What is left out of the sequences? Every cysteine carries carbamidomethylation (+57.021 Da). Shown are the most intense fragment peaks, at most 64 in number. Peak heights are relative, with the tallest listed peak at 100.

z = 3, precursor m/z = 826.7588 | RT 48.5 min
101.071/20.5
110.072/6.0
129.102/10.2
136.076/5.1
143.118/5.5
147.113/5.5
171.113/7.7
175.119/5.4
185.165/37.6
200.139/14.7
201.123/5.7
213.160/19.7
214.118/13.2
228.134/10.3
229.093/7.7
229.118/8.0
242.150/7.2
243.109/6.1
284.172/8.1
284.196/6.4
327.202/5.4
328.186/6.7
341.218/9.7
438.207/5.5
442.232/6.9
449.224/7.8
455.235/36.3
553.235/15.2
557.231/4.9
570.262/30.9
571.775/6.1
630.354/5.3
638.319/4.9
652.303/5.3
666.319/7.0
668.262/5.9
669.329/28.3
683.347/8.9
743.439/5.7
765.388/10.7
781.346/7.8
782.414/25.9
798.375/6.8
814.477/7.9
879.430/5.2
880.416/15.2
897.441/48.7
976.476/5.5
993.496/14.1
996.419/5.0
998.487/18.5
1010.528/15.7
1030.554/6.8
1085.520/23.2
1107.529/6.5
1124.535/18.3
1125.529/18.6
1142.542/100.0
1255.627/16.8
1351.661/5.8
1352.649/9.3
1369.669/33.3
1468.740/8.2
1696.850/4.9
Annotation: 101.07 is Q immonium, 110.07 is H immonium, 129.10 is y1-H2O+, 143.12 is internal-IG-CO, 147.11 is y1+, 171.11 is internal-IG, 185.17 is a2+, 200.14 is internal-NI-CO, 201.12 is internal-DL-CO, 213.16 is b2+, 214.12 is internal-NV, 228.13 is internal-NI, 229.09 is internal-NN, 229.12 is internal-DL, 242.15 is internal-LQ, 243.11 is internal-QN, 284.17 is y2+, 327.20 is internal-LVN, 328.19 is internal-VDL, 341.22 is b3+, 438.21 is y4-NH3+, 442.23 is internal-NVDL, 449.22 is y8++, 455.24 is y4+, 553.24 is y5-NH3+, 570.26 is y5+, 571.78 is y11++, 652.30 is y6-NH3+, 666.32 is b6-NH3+, 669.33 is y6+, 683.35 is b6+, 765.39 is b7-NH3+, 782.41 is b7+, 879.43 is b8-H2O+, 880.42 is b8-NH3+, 897.44 is b8+, 993.50 is b9-NH3+, 998.49 is y9+, 1010.53 is b9+, 1085.52 is y10+, 1124.54 is y11-H2O+, 1125.53 is y11-H2O+ M+1, 1142.54 is y11+, 1255.63 is y12+, 1351.66 is y13-H2O+, 1352.65 is y13-NH3+, 1369.67 is y13+, 1468.74 is y14+, 1696.85 is b16+
Best candidate: VLQNNNVDLVNIGSTDIVDGNHK
Confidence: 99%
Lower-ranked matches: none found
Modified residues: none | Calculated mass: 2477.2510 Da | Precursor mass error: +1.4 ppm | Bond coverage: 18 of 22 | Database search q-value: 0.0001 | Source protein: Dystrophin (DMD, P11532) | Protein positions: 83-105 | Observed mass: 2477.255 Da

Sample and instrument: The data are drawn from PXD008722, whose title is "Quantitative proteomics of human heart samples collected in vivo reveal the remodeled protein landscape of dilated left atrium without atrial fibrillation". The material is from Homo sapiens. Recorded for this sample: material: right atrium biopsy; clinical group: mitral valve regurgitation; fraction: 4. enzyme=trypsin. These are HCD spectra acquired on Q Exactive.